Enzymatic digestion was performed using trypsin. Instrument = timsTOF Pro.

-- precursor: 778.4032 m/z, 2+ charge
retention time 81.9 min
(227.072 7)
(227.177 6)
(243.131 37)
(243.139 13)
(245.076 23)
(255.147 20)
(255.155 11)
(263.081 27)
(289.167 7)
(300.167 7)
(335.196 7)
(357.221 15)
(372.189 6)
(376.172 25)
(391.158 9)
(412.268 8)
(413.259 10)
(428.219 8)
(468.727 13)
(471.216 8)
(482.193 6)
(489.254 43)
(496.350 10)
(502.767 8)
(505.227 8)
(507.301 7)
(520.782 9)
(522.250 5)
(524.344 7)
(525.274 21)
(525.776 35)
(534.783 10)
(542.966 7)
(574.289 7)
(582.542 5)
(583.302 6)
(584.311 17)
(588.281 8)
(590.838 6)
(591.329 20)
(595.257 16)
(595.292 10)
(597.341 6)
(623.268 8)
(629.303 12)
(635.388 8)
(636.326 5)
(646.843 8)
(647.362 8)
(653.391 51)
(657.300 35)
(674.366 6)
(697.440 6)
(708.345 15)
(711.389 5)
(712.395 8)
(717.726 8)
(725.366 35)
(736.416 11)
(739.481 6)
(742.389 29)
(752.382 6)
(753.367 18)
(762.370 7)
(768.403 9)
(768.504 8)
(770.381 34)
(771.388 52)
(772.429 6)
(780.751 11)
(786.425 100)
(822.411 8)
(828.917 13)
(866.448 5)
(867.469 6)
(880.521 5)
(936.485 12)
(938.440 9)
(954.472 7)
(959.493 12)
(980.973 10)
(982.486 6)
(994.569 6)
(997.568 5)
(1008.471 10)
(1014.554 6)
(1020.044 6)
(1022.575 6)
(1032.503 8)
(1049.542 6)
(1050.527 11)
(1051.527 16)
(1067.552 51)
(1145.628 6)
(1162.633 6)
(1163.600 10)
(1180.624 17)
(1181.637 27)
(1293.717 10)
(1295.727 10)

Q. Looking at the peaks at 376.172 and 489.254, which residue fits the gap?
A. For a gap of 113.082, the match is leucine or isoleucine (L/I), with residue mass 113.084.

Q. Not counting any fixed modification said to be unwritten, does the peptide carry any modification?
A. Nope.

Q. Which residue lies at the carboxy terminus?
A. That is aspartate (D).

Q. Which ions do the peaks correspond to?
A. 376.172 -> y3 +LED, 489.254 -> y4 +I, 786.425 -> y7 +PSI, 300.167 -> b2 +WL, 657.300 -> b5 +NEN, 770.381 -> b6 +L, 954.472 -> b8 +PS, 1067.552 -> b9 +I, 1180.624 -> b10 +I, 1293.717 -> b11 +L, 245.076 -> y2-H2O, 768.403 -> y7-H2O, 752.382 -> b6-H2O, 1049.542 -> b9-H2O, 1050.527 -> b9-NH3, 1162.633 -> b10-H2O, 1163.600 -> b10-NH3, 629.303 -> a5, 742.389 -> a6, 471.216 -> internal LNEN, 524.344 -> internal PSIIL, 653.391 -> internal PSIILE

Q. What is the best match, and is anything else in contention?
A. WLNENLPSIILED (prob. 99%)